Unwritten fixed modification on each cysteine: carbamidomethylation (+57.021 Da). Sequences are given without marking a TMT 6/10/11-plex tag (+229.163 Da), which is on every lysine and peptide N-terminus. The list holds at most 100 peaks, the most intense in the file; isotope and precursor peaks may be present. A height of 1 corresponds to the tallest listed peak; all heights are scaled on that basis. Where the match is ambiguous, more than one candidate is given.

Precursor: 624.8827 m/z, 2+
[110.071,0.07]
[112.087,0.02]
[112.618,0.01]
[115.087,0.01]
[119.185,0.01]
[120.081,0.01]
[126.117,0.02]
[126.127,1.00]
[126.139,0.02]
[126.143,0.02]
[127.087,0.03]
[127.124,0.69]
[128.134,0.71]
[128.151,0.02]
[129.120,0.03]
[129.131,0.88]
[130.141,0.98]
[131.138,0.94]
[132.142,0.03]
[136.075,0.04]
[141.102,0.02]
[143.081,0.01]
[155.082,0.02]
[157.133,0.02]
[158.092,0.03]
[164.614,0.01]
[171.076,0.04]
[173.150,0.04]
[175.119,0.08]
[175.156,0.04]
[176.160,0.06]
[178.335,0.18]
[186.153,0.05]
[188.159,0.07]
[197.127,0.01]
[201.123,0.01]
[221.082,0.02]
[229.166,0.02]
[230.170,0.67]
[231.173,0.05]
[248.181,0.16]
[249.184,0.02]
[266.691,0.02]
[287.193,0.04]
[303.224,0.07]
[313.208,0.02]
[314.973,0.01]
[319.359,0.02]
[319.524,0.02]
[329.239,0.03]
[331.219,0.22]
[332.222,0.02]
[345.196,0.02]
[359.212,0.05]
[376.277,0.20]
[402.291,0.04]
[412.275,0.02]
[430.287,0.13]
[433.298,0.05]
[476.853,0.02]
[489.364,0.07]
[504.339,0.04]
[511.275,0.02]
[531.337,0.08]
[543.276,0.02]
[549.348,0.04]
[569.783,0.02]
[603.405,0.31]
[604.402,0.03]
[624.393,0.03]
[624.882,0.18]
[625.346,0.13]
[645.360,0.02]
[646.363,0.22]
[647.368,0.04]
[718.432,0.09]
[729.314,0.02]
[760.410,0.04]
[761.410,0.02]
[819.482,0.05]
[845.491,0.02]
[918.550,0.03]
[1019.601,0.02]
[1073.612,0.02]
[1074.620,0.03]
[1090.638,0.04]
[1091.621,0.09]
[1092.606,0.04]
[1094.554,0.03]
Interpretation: TVTN[Deamidated]NLK
Estimated probability: 99%
Modified residues: deamidation on N4
Precursor mass error: +1.4 ppm
From protein: Tropomyosin alpha-1 chain (TPM1, P09493)
Protein positions: 199-205
Species: Homo sapiens
Labelled peaks:
126.127,reporter
130.141,reporter
131.138,reporter
129.131,reporter
128.134,reporter
127.124,reporter
230.170,tag ion
603.405,y3
331.219,b1
646.363,b4
376.277,y1
624.882,precursor++
430.287,b2
718.432,y4
531.337,b3
303.224,a1
489.364,y2
819.482,y5
231.173,tag ion M+1
647.368,b4 M+1
760.410,b5
402.291,a2
918.550,y6
132.142,reporter M+1
761.410,b5 M+1
332.222,b1 M+1
126.117,reporter
412.275,b2-H2O

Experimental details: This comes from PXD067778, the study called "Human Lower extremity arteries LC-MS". Organism of origin: Homo sapiens. The study screens proteins in lower extremity arteries from patients with type 2 diabetes and from non-diabetic controls to find therapeutic targets for diabetic vascular complications. Three diabetic and three control artery samples, obtained at amputation, were labelled with a 6-plex TMT and measured together in repeated injections. Protease: trypsin. Fragment spectra were generated by HCD and measured on TripleTOF 5600.